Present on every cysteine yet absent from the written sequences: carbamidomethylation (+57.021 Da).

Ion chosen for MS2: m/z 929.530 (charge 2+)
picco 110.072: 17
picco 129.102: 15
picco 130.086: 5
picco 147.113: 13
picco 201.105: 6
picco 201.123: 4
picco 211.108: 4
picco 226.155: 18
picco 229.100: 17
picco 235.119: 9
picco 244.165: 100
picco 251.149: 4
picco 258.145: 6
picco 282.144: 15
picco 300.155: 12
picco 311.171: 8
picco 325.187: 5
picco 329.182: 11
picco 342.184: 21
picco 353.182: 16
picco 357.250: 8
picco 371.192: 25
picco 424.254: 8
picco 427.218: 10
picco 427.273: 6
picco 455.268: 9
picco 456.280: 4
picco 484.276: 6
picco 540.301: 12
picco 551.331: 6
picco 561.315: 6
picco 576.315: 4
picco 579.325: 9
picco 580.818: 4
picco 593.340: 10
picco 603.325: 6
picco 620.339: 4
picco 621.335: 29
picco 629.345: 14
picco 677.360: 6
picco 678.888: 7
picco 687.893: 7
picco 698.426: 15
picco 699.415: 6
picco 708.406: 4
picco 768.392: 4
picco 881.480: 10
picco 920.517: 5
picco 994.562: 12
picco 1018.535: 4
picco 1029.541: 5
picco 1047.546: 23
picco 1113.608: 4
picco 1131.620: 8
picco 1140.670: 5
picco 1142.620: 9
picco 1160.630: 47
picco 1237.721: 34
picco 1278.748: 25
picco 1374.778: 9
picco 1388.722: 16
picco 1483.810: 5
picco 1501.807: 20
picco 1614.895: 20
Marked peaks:
147.113 → y1
244.165 → y2
357.250 → y3
698.426 → y6
1140.670 → y10
1237.721 → y11
1374.778 → y12
687.893 → y12(2+)
300.155 → b3
371.192 → b4
484.276 → b5
621.335 → b6
1047.546 → b10
1160.630 → b11
580.818 → b11(2+)
629.345 → b12(2+)
1388.722 → b13
1501.807 → b14
1614.895 → b15
129.102 → y1-H2O
130.086 → y1-NH3
226.155 → y2-H2O
678.888 → y12-H2O(2+)
211.108 → b2-H2O
282.144 → b3-H2O
353.182 → b4-H2O
603.325 → b6-H2O
1029.541 → b10-H2O
1142.620 → b11-H2O
620.339 → b12-H2O(2+)
201.123 → a2
456.280 → a5
593.340 → a6
920.517 → p-H2O(2+)
201.105 → int PM-CO
229.100 → int PM
235.119 → int HP
251.149 → int IH
342.184 → int IPM
427.218 → int PSLE
455.268 → int IPML
540.301 → int PSLEI
110.072 → imm. H
Best hit: (+42.01)-SVAAIHPSLEIPMLIPK [0.99]
Elemental formula: C86H144N20O23S | Source protein: Phosphoribosyl pyrophosphate synthase-associated protein 2 (PRPSAP2, O60256) | Residues: 233-249 | Protein's organism: Homo sapiens | Observed mass: 1857.045 Da | Residues the ladder does not order: S1-A3, S8-E10

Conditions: This one is from Homo sapiens. The digest was prepared with trypsin. The data were collected using HCD fragmentation.